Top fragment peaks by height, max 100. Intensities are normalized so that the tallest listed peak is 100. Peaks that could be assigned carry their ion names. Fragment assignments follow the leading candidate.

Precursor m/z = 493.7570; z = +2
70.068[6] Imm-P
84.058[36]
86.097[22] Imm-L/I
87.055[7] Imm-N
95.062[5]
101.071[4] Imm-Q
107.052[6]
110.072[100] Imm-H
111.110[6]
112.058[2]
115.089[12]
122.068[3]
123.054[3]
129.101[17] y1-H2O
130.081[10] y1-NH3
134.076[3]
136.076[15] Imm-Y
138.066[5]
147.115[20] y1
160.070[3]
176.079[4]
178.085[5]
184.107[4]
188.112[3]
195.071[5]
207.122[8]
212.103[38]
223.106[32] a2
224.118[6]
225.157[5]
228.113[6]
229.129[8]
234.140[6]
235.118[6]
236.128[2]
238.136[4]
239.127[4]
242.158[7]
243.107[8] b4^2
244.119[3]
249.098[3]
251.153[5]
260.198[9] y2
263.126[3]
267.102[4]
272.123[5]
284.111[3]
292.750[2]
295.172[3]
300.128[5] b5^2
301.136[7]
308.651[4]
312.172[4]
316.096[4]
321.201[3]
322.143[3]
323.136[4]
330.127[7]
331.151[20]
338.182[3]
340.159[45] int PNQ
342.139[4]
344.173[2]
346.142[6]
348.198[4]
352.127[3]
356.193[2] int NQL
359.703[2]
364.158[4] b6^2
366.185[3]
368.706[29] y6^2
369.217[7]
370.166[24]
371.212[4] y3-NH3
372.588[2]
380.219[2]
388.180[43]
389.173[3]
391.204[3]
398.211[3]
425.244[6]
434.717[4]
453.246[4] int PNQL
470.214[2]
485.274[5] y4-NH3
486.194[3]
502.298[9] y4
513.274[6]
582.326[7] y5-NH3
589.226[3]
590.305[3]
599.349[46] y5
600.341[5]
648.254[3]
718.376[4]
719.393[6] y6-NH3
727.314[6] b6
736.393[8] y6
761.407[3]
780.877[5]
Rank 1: SYHPNQLK
Reliability: 99%
Modifications: none
Chemical formula: C44H67N13O13
Monoisotopic mass: 985.4981 Da
Share of listed intensity explained: 49%
Backbone bonds with an ion: 6 of 7
Organism: Apis mellifera
Precursor neutral mass: 985.499 Da
Specificity: one end was not made by the enzyme

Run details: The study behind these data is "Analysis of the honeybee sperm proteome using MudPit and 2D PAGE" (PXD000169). Sample organism: Apis mellifera. The sample: material: sperm; time: adult male, 2-3 weeks after emergence; method: MudPIT, strong cation exchange then C18, Agilent QTOF. Digested with trypsin.